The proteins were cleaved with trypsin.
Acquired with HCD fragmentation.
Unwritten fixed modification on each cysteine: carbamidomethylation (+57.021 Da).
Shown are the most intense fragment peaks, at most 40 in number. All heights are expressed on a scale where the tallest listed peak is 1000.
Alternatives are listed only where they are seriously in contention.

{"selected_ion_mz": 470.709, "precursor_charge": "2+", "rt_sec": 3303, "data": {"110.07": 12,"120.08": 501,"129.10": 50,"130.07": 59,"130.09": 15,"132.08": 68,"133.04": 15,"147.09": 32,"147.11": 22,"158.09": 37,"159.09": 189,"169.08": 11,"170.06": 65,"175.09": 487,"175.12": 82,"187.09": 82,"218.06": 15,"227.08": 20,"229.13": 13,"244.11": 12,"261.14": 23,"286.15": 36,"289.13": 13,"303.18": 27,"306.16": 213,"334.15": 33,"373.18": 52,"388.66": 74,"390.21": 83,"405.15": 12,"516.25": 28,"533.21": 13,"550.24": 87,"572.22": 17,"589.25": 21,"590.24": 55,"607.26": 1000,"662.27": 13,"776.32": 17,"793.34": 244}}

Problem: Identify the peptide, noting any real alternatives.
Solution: FWGCSGAR [near certain, 99%]

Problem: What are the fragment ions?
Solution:
m/z 175.12: y1+
m/z 303.18: y3+
m/z 390.21: y4+
m/z 550.24: y5+
m/z 607.26: y6+
m/z 793.34: y7+
m/z 334.15: b2+
m/z 158.09: y1-NH3+
m/z 229.13: y2-NH3+
m/z 286.15: y3-NH3+
m/z 373.18: y4-NH3+
m/z 533.21: y5-NH3+
m/z 589.25: y6-H2O+
m/z 590.24: y6-NH3+
m/z 776.32: y7-NH3+
m/z 388.66: y7-NH3++
m/z 306.16: a2+
m/z 218.06: internal GC
m/z 244.11: internal WG
m/z 120.08: imm(F)
m/z 133.04: imm(C(cam))
m/z 159.09: imm(W)

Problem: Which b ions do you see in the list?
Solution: b2.